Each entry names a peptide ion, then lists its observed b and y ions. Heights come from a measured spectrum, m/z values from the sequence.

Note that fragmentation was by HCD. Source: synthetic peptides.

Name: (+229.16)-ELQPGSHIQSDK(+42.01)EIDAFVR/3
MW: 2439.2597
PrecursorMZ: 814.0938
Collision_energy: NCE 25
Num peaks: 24
175.119 100 y1
359.213 50 b1
489.764 999 b7++
492.293 310 y4
546.306 549 b8++
600.355 280 b3
607.320 70 y5
610.335 539 b9++
711.365 260 b11++
720.404 100 y6
796.418 150 b12++
800.410 120 y13++
841.462 210 b6
849.446 130 y7
860.939 210 b13++
917.481 120 b14++
920.963 160 y16++
974.994 220 b15++
978.521 140 b7
1019.552 140 y8
1134.579 120 y9
1221.611 370 y10
1349.670 350 y11
1462.754 100 y12

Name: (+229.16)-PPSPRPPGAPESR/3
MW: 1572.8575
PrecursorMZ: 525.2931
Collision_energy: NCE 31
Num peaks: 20
175.119 130 y1
262.151 669 y2
327.223 10 b1
357.182 30 y7++
382.734 360 b5++
405.709 190 y8++
488.246 40 y4
508.298 20 b8++
511.308 120 b3
532.286 20 y10++
543.817 120 b9++
559.283 20 y5
592.343 20 b10++
616.305 30 y6
624.328 160 y12++
656.864 999 b11++
700.380 150 b12++
713.358 70 y7
764.462 30 b5
810.410 260 y8

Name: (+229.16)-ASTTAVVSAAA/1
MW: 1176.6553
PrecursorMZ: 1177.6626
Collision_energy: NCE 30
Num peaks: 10
301.207 90 b1
388.239 60 b2
489.287 140 b3
590.335 210 b4
661.372 679 b5
760.440 999 b6
859.509 709 b7
946.541 360 b8
1017.578 240 b9
1088.615 220 b10

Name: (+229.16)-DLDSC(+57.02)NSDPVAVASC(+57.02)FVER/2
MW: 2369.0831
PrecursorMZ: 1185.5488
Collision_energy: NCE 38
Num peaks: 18
175.119 290 y1
304.162 60 y2
345.197 529 b1
458.281 150 b2
550.298 90 y4
573.308 869 b3
660.340 130 b4
797.361 90 y6
820.371 100 b5
868.398 200 y7
934.414 130 b6
967.467 100 y8
1021.446 60 b7
1038.504 190 y9
1136.473 779 b8
1234.625 999 y11
1332.594 60 b10
1403.631 70 b11

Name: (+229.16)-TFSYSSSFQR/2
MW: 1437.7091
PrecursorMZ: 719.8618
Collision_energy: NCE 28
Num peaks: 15
175.119 999 y1
303.178 80 y2
331.218 939 b1
478.286 340 b2
565.318 300 b3
624.310 90 y5
728.382 300 b4
815.414 210 b5
874.405 210 y7
902.446 200 b6
961.437 290 y8
989.478 350 b7
1108.506 410 y9
1136.546 190 b8
1264.605 250 b9

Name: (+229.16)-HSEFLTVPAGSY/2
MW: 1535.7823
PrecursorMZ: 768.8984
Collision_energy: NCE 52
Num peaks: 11
182.081 270 y1
269.113 100 y2
326.135 10 y3
367.229 509 b1
397.172 10 y4
454.261 380 b2
494.225 10 y5
583.304 999 b3
730.372 420 b4
843.456 90 b5
944.504 10 b6

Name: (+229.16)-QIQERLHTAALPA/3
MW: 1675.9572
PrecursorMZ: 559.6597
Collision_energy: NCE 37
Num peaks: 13
187.108 859 y2
300.192 20 y3
358.229 40 b1
397.232 30 y8++
442.761 20 b5++
471.313 20 b2
499.303 10 b6++
567.833 90 b7++
618.357 90 b8++
653.875 470 b9++
689.394 999 b10++
728.414 10 b4
745.936 190 b11++

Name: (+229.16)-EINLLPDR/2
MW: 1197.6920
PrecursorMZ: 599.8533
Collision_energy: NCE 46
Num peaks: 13
175.119 879 y1
290.146 30 y2
359.213 529 b1
387.199 220 y3
472.297 320 b2
500.283 80 y4
586.340 999 b3
613.367 50 y5
699.424 240 b4
727.410 40 y6
812.508 30 b5
840.494 80 y7
1024.588 20 b7

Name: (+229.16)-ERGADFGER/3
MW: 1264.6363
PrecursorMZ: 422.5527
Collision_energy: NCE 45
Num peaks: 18
175.119 999 y1
181.095 40 y3++
258.161 160 b2++
286.671 40 b3++
304.162 60 y2
322.190 50 b4++
359.213 200 b1
361.183 310 y3
379.703 639 b5++
453.238 20 b6++
454.223 20 y8++
481.748 30 b7++
508.251 470 y4
623.278 90 y5
643.372 20 b4
694.315 30 y6
751.337 110 y7
758.399 50 b5

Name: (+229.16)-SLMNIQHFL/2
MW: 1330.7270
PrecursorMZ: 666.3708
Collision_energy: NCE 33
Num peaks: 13
279.170 90 y2
317.202 30 b1
416.229 310 y3
430.286 70 b2
508.273 30 y8++
527.289 809 b7++
544.288 20 y4
561.327 110 b3
600.823 290 b8++
675.370 470 b4
788.454 360 b5
916.512 999 b6
1053.571 30 b7

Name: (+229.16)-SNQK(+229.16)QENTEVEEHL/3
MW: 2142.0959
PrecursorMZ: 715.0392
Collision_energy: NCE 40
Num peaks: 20
269.161 490 y2
317.202 50 b1
398.203 50 y3
431.245 40 b2
458.784 160 b4++
522.814 140 b5++
527.246 30 y4
559.304 50 b3
587.335 230 b6++
626.314 10 y5
644.357 290 b7++
694.880 250 b8++
759.402 999 b9++
808.936 290 b10++
873.457 370 b11++
916.562 10 b4
937.978 120 b12++
1173.663 10 b6
1287.706 10 b7
1517.796 10 b9

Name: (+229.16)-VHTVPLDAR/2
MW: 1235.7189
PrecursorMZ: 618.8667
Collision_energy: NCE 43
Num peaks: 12
175.119 200 y1
246.156 999 y2
329.239 240 b1
361.183 20 y3
466.298 160 b2
567.345 170 b3
571.320 90 y5
666.414 80 b4
670.388 40 y6
771.436 60 y7
908.495 70 y8
991.577 20 b7

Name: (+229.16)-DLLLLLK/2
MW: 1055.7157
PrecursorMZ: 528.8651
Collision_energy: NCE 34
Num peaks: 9
147.113 340 y1
260.197 240 y2
345.197 50 b1
373.281 40 y3
458.281 100 b2
571.365 490 b3
684.449 999 b4
797.533 739 b5
910.617 130 b6

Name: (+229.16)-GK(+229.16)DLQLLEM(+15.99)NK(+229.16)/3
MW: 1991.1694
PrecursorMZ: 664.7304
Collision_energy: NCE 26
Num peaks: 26
319.181 40 y3++
322.728 20 b2++
376.276 140 y1
380.242 999 b3++
383.702 40 y4++
436.784 130 b4++
440.244 60 y5++
490.319 230 y2
496.786 30 y6++
500.813 529 b5++
557.355 839 b6++
613.897 989 b7++
678.419 819 b8++
751.936 160 b9++
759.477 40 b3
766.397 330 y4
808.958 90 b10++
872.561 40 b4
879.481 210 y5
992.565 90 y6
1000.619 90 b5
1113.703 50 b6
1120.623 20 y7
1226.787 40 b7
1233.707 170 y8
1355.830 20 b8